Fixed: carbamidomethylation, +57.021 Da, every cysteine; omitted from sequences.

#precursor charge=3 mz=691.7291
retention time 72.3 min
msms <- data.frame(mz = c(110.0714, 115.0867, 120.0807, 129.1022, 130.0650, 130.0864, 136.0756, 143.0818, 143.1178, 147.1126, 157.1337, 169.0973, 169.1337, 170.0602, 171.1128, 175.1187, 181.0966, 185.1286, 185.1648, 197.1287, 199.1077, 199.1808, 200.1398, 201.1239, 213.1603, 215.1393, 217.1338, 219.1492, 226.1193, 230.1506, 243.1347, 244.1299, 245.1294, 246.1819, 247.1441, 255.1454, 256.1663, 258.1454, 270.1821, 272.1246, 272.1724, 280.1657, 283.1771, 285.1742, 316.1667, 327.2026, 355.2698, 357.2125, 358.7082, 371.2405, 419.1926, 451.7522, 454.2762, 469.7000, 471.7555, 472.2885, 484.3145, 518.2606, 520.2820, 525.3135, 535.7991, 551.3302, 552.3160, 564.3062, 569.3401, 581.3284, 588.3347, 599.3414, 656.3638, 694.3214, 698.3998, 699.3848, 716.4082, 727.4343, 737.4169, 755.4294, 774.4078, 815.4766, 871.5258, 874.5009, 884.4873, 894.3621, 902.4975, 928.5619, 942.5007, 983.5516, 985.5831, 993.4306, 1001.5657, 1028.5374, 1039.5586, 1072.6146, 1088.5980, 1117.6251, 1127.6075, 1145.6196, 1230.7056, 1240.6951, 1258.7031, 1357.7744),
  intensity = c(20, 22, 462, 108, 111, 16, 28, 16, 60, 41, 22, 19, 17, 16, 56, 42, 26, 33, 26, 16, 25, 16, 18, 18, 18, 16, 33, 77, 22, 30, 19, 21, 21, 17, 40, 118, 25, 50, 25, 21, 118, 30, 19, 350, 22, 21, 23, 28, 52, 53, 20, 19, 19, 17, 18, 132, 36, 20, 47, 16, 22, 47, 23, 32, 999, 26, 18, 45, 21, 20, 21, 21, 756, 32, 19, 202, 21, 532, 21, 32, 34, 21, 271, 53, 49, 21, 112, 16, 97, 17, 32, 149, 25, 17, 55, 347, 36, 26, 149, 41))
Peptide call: KLLEN[+0.9840]GVFVSGIVFPTVPR - 99%
Modified residues: deamidation on N5 | Chemical formula: C98H157N23O26 | Bond coverage: 16 of 18 | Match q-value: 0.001 | Precursor neutral mass: 2072.165 Da | Stretches of unproven order: K1-L3
Fragment ions: y5 569.34 | y6 716.41 | y7 815.48 | Imm-F 120.08 | y5^2 285.17 | b11 1145.62 | b8 902.50 | b7 755.43 | y10 1072.61 | b12 1258.70 | y4 472.29 | y2-NH3 255.15 | y2 272.17 | y9 985.58 | b9 1001.57 | int(VF-CO) 219.15 | int(GI-CO) 143.12 | int(GI) 171.11 | b11-H2O 1127.61 | y3 371.24 | y8 928.56 | y6^2 358.71 | int(SGI) 258.15 | y5-H2O 551.33 | b5 599.34 | y1 175.12 | b13 1357.77 | int(VF) 247.14 | a12 1230.71 | b4 484.31 | b8-H2O 884.49 | int(FP-CO) 217.13 | a7 727.43 | b11-H2O^2 564.31 | a8 874.50 | int(VSGI) 357.21 | int(PT-H2O) 181.10 | int(IV-CO) 185.16 | b5-H2O 581.33 | b12-H2O 1240.70 | b10 1088.60 | int(PT) 199.11 | int(GIV) 270.18 | b3 355.27 | y5-NH3 552.32 | int(VSG-H2O) 226.12 | b10-H2O^2 535.80 | y6-NH3 699.38 | b6 656.36 | int(FP) 245.13 | int(VSG) 244.13 | y6-H2O 698.40 | b9-H2O 983.55 | int(N[+0.9840]GV) 272.12 | int(N[+0.9840]GVF) 419.19 | y4-H2O 454.28 | b8^2 451.75 | b7-H2O 737.42 | int(LE) 243.13 | int(IV) 213.16 | int(TV) 201.12 | a11 1117.63 | b3-H2O^2 169.13 | int(VP) 197.13 | int(LE-CO) 215.14

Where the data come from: The protein sample was treated with trypsin for digestion. Setup: Orbitrap Exploris 480, HCD.